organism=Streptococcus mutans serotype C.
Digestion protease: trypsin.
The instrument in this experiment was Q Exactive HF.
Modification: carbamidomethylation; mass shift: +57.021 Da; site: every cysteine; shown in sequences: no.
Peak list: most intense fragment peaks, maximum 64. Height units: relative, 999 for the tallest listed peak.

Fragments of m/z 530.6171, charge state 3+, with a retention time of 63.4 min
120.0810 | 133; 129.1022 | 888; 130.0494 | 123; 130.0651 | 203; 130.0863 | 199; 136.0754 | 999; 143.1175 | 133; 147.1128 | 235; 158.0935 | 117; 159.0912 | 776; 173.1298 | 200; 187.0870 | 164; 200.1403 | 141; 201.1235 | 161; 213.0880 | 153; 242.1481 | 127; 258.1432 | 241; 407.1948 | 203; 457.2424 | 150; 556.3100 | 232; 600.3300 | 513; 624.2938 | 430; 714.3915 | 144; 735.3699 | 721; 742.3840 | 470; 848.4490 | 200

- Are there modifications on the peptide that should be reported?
  Negative.

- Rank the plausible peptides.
  KAQEVWLSLQMEK [99%]

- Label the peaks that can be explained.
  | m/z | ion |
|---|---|
| 147.1128 | y1 |
| 407.1948 | y3 |
| 735.3699 | y6 |
| 848.4490 | y7 |
| 200.1403 | b2 |
| 457.2424 | b4 |
| 556.3100 | b5 |
| 742.3840 | b6 |
| 129.1022 | y1-H2O |
| 130.0863 | y1-NH3 |
| 258.1432 | y2-H2O |
| 714.3915 | a6 |
| 173.1298 | int. LS-CO |
| 201.1235 | int. LS |
| 242.1481 | int. LQ |
| 159.0912 | imm. W |

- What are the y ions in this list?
  y1, y3, y6 and y7.